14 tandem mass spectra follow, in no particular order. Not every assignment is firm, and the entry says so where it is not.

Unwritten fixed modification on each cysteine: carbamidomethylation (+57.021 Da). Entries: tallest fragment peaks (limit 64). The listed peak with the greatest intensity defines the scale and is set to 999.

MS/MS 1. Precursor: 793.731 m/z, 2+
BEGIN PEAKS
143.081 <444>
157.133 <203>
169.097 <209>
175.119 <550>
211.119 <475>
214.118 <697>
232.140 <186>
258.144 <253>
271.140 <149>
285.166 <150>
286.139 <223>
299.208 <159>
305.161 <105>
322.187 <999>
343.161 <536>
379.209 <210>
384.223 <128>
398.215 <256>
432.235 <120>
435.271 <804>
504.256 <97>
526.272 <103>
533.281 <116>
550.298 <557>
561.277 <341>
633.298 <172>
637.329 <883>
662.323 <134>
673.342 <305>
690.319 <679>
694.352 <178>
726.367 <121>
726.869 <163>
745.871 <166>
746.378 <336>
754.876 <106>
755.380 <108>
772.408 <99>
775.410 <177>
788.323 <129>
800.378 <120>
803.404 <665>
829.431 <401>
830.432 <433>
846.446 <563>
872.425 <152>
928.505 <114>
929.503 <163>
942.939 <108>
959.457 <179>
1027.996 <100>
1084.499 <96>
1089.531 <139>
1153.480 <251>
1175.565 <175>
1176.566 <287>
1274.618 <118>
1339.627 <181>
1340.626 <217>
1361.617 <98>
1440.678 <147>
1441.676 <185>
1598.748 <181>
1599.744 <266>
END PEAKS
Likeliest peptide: no reliable match

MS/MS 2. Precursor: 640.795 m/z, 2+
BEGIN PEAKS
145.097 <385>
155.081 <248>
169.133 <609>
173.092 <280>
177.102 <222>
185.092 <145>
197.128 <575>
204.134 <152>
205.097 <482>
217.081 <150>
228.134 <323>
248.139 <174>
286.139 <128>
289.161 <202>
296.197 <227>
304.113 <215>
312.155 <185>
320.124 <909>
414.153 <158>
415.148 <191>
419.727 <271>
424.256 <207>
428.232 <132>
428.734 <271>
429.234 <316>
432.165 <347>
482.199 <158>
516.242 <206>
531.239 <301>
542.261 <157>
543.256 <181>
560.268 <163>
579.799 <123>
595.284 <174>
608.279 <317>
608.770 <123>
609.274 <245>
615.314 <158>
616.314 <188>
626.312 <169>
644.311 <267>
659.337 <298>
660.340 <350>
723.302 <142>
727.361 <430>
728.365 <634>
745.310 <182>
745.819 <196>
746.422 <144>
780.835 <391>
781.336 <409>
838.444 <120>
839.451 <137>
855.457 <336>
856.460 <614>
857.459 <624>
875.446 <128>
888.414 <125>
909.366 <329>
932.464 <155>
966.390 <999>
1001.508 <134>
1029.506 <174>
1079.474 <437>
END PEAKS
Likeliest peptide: no reliable match

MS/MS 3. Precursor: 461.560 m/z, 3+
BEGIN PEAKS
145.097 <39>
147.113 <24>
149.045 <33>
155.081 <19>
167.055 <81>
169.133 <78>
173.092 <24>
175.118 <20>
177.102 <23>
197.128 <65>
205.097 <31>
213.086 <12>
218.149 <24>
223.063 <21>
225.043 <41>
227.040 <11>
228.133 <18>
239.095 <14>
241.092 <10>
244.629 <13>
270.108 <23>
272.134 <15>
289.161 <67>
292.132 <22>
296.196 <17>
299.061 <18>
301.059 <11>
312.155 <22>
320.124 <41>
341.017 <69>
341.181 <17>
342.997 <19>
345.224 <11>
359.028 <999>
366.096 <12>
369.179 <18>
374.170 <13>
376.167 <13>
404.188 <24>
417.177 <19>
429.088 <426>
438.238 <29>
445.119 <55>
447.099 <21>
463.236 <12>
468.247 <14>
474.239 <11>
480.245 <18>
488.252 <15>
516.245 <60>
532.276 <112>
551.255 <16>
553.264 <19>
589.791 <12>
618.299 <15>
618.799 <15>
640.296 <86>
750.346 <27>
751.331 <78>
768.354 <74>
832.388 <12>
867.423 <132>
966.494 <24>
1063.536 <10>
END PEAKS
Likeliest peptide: not identified

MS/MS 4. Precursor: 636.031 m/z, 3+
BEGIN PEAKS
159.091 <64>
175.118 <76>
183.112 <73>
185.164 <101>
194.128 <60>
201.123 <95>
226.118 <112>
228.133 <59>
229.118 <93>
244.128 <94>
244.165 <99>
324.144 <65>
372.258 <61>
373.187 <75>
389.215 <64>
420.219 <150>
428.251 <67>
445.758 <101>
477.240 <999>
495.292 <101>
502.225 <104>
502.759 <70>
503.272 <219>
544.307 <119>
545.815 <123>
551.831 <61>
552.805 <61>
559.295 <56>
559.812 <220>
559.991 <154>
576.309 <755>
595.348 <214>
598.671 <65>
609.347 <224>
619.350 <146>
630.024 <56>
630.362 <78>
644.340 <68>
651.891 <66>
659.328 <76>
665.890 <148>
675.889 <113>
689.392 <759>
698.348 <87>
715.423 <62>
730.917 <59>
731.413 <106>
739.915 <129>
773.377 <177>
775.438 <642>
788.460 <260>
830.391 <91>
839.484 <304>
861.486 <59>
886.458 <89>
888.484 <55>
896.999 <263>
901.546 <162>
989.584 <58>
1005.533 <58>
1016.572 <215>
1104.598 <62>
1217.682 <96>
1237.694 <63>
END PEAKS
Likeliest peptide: no confident match

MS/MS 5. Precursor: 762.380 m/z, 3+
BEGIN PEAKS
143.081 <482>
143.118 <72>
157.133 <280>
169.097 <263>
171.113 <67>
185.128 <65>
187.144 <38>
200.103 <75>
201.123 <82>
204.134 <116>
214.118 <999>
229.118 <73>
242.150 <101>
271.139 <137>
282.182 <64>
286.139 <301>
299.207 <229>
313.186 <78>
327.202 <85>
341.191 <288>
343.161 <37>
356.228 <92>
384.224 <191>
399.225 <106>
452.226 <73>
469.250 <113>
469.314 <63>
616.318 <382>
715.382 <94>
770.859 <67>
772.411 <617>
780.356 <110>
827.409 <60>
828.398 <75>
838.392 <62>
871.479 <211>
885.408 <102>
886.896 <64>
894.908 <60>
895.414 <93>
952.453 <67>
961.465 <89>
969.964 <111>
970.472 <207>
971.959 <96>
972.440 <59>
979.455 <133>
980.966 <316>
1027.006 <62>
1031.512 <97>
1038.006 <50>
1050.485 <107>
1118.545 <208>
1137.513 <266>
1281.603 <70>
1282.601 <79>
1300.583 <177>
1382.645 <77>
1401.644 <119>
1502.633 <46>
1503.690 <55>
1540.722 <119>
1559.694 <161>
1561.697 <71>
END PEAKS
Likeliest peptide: not identified

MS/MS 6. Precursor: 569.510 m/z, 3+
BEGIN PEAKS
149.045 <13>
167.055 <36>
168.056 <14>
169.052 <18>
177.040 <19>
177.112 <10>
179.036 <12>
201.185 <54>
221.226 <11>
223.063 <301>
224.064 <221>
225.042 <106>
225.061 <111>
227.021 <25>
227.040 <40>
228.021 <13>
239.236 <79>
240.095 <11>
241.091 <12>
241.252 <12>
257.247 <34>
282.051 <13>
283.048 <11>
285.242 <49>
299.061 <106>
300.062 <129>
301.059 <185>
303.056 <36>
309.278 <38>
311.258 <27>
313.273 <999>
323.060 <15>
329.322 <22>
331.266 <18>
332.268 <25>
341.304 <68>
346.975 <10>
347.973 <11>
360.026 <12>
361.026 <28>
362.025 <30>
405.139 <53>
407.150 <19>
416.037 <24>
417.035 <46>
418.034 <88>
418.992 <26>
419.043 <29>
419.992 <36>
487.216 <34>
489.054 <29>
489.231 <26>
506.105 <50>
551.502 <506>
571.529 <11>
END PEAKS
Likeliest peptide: no confident match

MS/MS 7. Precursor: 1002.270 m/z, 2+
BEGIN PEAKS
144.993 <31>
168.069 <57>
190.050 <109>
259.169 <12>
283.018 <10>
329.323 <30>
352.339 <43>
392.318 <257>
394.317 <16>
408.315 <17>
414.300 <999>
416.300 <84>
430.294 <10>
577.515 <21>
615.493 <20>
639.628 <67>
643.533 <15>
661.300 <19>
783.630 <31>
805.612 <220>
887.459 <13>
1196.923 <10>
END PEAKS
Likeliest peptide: no peptide assigned

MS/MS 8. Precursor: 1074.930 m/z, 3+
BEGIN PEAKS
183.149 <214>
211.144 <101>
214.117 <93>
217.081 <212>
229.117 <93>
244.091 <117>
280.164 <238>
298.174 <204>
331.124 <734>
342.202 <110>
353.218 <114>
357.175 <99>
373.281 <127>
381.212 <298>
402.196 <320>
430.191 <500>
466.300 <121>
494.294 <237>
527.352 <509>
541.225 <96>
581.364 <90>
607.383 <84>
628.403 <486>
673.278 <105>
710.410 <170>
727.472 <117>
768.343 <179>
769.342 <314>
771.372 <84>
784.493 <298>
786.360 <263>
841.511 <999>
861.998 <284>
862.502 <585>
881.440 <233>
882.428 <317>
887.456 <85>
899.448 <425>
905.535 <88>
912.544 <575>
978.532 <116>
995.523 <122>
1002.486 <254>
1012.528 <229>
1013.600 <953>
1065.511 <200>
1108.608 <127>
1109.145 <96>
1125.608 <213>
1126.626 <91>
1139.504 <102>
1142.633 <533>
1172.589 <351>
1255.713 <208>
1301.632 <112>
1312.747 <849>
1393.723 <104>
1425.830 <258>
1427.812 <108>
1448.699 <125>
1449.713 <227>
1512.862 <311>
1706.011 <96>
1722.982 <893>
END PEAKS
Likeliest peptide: no confident match

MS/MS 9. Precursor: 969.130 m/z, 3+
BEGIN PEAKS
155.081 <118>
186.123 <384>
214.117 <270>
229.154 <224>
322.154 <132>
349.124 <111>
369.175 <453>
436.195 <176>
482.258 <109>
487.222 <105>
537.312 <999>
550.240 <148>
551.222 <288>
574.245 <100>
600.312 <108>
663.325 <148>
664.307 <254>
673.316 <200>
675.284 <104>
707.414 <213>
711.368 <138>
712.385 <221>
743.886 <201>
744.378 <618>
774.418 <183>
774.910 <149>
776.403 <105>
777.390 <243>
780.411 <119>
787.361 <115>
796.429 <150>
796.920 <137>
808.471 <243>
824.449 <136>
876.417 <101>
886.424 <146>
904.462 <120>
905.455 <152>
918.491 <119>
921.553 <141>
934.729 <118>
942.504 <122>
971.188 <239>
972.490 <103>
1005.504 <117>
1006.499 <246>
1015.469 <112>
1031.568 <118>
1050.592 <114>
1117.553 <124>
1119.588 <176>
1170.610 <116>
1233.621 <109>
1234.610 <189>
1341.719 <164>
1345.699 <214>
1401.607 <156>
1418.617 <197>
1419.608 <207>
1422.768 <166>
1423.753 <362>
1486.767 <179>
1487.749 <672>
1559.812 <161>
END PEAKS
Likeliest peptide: none found

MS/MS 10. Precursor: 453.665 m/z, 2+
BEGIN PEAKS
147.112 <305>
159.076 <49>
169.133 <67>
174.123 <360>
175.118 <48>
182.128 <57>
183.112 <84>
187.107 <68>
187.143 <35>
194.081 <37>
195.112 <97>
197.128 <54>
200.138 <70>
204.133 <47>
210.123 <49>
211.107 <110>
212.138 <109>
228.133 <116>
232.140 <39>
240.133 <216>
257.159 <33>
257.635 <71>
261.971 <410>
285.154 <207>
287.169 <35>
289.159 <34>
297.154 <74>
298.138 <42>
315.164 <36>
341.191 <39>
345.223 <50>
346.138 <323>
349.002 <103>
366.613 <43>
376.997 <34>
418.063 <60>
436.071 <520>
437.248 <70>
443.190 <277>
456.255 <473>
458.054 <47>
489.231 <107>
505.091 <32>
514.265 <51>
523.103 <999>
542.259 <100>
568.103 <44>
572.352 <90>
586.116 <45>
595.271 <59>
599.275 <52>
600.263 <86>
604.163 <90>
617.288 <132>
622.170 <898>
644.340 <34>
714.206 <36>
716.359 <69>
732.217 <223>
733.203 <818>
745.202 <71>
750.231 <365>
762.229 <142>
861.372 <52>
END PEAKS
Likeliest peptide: unidentified

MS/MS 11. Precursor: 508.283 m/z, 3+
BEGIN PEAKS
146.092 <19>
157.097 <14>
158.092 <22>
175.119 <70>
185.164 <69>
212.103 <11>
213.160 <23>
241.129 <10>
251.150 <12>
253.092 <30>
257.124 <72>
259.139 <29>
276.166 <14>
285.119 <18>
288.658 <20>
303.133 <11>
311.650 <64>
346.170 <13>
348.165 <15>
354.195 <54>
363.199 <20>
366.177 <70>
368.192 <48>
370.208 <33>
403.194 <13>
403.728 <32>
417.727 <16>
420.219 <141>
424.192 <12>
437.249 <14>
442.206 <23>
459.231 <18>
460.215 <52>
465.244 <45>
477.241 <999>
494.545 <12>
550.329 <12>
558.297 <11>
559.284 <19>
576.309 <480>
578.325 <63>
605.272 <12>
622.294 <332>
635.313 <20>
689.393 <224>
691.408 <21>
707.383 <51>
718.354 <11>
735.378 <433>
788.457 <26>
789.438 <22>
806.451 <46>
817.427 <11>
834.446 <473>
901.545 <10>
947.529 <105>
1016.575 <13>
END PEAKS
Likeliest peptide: not identified

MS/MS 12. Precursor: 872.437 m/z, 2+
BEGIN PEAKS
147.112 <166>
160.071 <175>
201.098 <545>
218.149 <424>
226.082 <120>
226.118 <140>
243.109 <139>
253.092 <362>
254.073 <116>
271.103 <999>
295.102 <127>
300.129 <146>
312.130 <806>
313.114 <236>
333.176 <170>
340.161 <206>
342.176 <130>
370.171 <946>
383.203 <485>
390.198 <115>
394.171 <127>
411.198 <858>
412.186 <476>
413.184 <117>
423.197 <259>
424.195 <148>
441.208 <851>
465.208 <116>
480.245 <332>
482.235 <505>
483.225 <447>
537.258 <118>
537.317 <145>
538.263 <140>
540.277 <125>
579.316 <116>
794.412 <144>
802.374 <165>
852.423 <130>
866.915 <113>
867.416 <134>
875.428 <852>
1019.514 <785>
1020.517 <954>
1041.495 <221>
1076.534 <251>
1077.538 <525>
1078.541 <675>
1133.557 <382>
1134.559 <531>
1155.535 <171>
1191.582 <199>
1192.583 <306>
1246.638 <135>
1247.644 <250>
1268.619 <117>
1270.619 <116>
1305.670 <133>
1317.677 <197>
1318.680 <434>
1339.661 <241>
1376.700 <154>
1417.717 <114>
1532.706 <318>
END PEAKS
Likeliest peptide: not identified

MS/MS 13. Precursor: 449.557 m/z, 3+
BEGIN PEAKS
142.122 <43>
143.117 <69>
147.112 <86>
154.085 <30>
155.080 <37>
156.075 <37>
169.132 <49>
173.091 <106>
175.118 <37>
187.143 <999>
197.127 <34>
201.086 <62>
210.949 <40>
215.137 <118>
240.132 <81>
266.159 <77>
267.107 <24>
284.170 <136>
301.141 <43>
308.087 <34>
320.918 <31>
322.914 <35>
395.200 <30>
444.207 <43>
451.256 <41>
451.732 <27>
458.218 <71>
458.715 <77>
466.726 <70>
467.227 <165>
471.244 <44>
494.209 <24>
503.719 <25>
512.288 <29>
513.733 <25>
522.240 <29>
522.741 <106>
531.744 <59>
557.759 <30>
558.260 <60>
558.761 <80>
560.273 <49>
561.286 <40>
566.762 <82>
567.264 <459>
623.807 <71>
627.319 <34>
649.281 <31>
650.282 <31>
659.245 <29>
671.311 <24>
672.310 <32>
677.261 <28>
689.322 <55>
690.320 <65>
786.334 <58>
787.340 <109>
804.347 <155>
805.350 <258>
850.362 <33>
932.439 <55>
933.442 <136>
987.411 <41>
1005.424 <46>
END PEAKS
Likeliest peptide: unknown

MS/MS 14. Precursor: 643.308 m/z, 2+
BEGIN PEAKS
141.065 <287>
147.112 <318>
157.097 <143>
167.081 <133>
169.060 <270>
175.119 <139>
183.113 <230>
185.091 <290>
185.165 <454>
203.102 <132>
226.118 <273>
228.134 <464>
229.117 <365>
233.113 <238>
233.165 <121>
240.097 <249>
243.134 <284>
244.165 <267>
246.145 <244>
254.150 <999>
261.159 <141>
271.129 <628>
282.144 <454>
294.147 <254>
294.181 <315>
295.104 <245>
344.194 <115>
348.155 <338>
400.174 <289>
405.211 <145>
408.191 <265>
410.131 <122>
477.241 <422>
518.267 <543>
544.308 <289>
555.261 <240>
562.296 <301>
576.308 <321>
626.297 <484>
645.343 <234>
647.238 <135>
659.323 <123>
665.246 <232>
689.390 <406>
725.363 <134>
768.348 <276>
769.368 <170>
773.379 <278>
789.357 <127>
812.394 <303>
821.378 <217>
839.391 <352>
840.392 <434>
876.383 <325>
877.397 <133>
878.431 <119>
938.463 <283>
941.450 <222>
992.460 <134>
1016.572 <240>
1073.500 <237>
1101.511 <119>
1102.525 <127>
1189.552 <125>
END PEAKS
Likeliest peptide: unidentified

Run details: Tandem mass spectra were obtained on Q Exactive.